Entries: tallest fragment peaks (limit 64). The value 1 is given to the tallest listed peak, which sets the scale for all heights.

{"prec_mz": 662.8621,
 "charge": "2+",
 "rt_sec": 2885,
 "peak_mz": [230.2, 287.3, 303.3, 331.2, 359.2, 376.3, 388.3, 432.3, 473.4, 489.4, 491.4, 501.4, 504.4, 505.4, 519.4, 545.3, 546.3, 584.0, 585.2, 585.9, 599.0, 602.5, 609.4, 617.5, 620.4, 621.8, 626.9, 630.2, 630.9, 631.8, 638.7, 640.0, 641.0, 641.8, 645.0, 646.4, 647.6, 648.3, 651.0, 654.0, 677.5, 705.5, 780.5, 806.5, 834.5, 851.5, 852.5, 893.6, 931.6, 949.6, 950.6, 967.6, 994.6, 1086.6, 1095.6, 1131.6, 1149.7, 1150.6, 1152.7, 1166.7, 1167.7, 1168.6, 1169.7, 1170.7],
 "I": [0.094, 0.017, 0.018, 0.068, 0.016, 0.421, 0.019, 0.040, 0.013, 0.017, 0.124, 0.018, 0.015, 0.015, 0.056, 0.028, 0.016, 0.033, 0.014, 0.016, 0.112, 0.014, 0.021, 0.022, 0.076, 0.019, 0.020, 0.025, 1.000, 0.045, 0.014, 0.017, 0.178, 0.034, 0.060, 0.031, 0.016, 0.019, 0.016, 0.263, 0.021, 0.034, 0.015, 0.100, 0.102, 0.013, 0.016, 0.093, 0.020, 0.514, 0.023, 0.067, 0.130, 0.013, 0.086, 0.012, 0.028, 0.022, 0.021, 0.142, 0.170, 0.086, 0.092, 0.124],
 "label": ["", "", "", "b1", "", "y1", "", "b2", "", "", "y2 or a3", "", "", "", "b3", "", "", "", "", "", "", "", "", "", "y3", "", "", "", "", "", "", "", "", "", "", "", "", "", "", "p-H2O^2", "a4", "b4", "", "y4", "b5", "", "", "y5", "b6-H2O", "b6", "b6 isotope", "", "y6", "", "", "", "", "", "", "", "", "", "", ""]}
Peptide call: (+229.16)-TTSWEDK(+229.16), almost certain, 99%
Molecular formula: C53[13C]8H95N11[15N]2O19
Calculated mass: 1323.7076 Da
Backbone bonds with an ion: 6 of 6
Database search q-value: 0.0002
Protein's organism: Homo sapiens
Measured neutral mass: 1323.710 Da

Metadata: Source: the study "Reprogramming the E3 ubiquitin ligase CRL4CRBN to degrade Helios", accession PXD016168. The sample was taken from Homo sapiens. The sample: run type: fraction series; strain: Jurkat; material: cells; health: T-cell acute lymphoblastic leukemia cell line; time: 4 hours; tmt channels: vehicle (DMSO) x3, ALV1 1 µM, ALV2 1 µM; fraction: 19. Enzyme used for proteolysis: trypsin. Instrument: Orbitrap Fusion Lumos; fragmentation: CID. Expect fragment mass errors of up to 0.5 m/z.